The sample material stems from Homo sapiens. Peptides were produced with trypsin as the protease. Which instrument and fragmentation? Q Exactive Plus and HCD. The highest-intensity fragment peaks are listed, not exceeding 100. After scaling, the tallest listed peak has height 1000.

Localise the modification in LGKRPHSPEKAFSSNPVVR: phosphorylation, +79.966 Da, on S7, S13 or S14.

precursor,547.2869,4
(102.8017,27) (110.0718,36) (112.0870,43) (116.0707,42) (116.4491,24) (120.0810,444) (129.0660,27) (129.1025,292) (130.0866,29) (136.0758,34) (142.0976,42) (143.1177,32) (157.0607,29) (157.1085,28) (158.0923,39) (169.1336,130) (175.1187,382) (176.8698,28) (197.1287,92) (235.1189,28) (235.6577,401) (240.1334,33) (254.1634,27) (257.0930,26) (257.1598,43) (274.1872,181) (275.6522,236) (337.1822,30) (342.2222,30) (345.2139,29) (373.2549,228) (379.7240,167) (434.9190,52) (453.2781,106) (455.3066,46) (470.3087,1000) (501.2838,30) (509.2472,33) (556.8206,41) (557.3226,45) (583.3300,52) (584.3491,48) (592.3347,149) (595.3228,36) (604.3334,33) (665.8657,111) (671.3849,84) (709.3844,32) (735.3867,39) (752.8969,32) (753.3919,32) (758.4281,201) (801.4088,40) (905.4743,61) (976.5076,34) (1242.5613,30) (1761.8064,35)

The fragment evidence, y8 at 905.4743 and y9 at 976.5076, agrees with S7 but not with S13. Judged by y6 at 671.3849, y8 at 905.4743 and y9 at 976.5076, the fit is to S7 and not to S14. Position of the modification: S7. Written out: LGKRPHS[Phospho]PEKAFSSNPVVR.

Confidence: 0.99
Peak annotations: 175.1187 y1, 274.1872 y2, 373.2549 y3, 470.3087 y4, 235.6577 y4++, 584.3491 y5, 671.3849 y6, 758.4281 y7, 905.4743 y8, 976.5076 y9, 665.8657 y12++, 455.3066 b4, 345.2139 b6++, 157.1085 y1-H2O, 158.0923 y1-NH3, 257.1598 y2-NH3, 453.2781 y4-NH3, 379.7240 b7-H3PO4++, 556.8206 b10-H3PO4++, 592.3347 b11-H3PO4++, 709.3844 b13-H3PO4++, 752.8969 b14-H3PO4++, 143.1177 a2, 169.1336 int. PV-CO, 197.1287 int. PV, 235.1189 int. PH, 254.1634 int. RP, 342.2222 int. GKR, 110.0718 Imm-H, 112.0870 Imm-R-NH3, 120.0810 Imm-F, 557.3226 b10-H3PO4++ iso1, 753.3919 b14-H3PO4++ iso1